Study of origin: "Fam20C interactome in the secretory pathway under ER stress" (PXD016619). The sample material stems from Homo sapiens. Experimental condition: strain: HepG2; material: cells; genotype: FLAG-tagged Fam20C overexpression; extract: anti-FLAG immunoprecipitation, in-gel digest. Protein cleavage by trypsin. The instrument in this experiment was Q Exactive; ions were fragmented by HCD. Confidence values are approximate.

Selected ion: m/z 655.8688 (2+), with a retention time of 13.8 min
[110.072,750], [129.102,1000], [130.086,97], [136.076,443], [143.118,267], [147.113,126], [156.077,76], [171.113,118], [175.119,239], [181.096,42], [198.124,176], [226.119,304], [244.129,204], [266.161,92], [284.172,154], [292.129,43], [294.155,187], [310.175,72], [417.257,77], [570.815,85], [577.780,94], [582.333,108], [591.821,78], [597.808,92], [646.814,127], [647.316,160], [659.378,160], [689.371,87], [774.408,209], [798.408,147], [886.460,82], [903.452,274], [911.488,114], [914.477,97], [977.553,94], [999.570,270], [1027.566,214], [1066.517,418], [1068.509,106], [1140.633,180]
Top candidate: AVYQARPQLHK
Match probability: 99%
Modifications: none
Chemical formula: C59H95N19O15
Theoretical neutral mass: 1309.7255 Da
Error: -1.9 ppm
Intensity explained: 53%
Backbone bonds with an ion: 6 of 10
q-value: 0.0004
Protein match: E3 ubiquitin/ISG15 ligase TRIM25 (TRIM25, Q14258)
Neutral mass: 1309.723 Da
Order taken from the database: A1-V2, Q4-R6, P7-Q8
What each peak is:
[110.072,750] "imm. H", [129.102,1000] "y(1)-H2O", [130.086,97] "y(1)-NH3", [136.076,443] "imm. Y", [143.118,267] "a(2)", [147.113,126] "y(1)", [156.077,76] "?", [171.113,118] "b(2)", [175.119,239] "?", [181.096,42] "?", [198.124,176] "?", [226.119,304] "?", [244.129,204] "?", [266.161,92] "y(2)-H2O", [284.172,154] "y(2)", [292.129,43] "?", [294.155,187] "?", [310.175,72] "?", [417.257,77] "?", [570.815,85] "y(9)²⁺", [577.780,94] "?", [582.333,108] "?", [591.821,78] "?", [597.808,92] "?", [646.814,127] "?", [647.316,160] "?", [659.378,160] "?", [689.371,87] "b(6)", [774.408,209] "?", [798.408,147] "?", [886.460,82] "?", [903.452,274] "?", [911.488,114] "?", [914.477,97] "b(8)", [977.553,94] "y(8)", [999.570,270] "a(9)", [1027.566,214] "b(9)", [1066.517,418] "?", [1068.509,106] "?", [1140.633,180] "y(9)"